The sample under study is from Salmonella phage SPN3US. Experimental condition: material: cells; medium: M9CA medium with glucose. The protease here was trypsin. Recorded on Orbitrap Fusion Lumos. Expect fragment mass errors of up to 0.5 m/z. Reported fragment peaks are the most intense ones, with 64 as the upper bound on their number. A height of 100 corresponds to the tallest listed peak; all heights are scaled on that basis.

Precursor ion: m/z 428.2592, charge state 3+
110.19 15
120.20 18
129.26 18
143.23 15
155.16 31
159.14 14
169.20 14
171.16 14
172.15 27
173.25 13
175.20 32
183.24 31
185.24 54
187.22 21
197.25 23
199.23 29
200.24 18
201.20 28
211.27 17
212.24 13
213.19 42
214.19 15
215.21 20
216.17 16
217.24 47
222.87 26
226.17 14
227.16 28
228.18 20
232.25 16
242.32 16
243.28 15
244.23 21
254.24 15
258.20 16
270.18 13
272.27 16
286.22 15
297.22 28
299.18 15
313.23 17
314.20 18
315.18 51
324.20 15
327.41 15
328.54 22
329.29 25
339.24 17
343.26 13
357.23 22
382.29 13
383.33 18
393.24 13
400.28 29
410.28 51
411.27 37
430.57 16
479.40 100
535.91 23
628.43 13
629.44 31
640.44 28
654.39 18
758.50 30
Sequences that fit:
  VLLPGFPDIRR - 99%
Elemental formula: C60H99N17O14
Monoisotopic mass: 1281.7557 Da
Mass error: +0.0 ppm
Explained intensity: 19%
Measured neutral mass: 1281.756 Da
Residues the ladder does not order: V1-L2, P4-R10
Interpreted peaks: 479.40 is y8^2; 185.24 is a2; 213.19 is b2; 175.20 is y1; 535.91 is y9^2; 120.20 is immonium F; 313.23 is y2-18